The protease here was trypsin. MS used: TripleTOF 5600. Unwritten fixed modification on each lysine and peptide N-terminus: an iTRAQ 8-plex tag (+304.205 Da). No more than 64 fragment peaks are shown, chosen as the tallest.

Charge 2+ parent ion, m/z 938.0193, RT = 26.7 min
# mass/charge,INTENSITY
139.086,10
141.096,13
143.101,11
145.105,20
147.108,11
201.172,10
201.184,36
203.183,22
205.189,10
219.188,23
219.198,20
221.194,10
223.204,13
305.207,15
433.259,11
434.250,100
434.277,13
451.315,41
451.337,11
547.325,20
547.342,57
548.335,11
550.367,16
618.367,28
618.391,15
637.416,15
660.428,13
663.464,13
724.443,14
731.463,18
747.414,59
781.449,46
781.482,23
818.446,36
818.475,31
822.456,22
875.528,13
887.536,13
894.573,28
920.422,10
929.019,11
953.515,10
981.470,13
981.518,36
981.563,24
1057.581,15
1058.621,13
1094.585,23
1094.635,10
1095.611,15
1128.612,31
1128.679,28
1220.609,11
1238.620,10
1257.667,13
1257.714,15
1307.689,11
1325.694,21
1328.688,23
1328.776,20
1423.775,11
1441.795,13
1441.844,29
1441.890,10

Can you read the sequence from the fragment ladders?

In neutral form, the 2+ precursor at m/z 938.0193 has a mass of 1874.024 Da.

y ladder, read from the C-terminal end, beginning with water plus a proton (19.018):
y1 451.315: +432.297 = K(+304.21)
y3 637.416: +186.101 = tentatively S + V, order unknown
y4 724.443: +87.027 = S
y5 781.482: +57.039 = G
y6 894.573: +113.091 = L/I
y8 1128.679: +234.106 = tentatively A + Y, or F + S, or H + P, order unknown
y9 1257.714: +129.035 = E
y11 1441.844: +184.130 = tentatively A + L/I, order unknown
Remainder from the last y ion to MH+: 433.19 = E with the terminal +304.21

b series, read from the N-terminus, starting from a proton (1.007):
b1 434.250: +433.243 = E with the terminal +304.21
b2 547.342: +113.092 = L/I
b3 618.367: +71.025 = A
b4 747.414: +129.047 = E
b5 818.446: +71.032 = A
b6 981.518: +163.072 = Y
b7 1094.585: +113.067 = L/I

These singly charged ions give only part of the sequence: ELAEAYLGS<gap 186.101>K. Mass does not tell L from I, so L stands for either.

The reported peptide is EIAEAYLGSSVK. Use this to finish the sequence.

186.101 Da is SV, whose residues add up to 186.100.
Total: 1874.061 Da calculated, 1874.024 Da from the precursor.

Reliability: very high
Peak assignments: 434.250 = b1 | 451.315 = y1 | 547.342 = b2 | 618.367 = b3 | 637.416 = y3 | 724.443 = y4 | 747.414 = b4 | 781.482 = y5 | 818.446 = b5 | 894.573 = y6 | 929.019 = prec-H2O^2 | 981.518 = b6 | 1094.585 = b7 | 1128.679 = y8 | 1257.714 = y9 | 1307.689 = b10-H2O | 1325.694 = b10 | 1441.844 = y11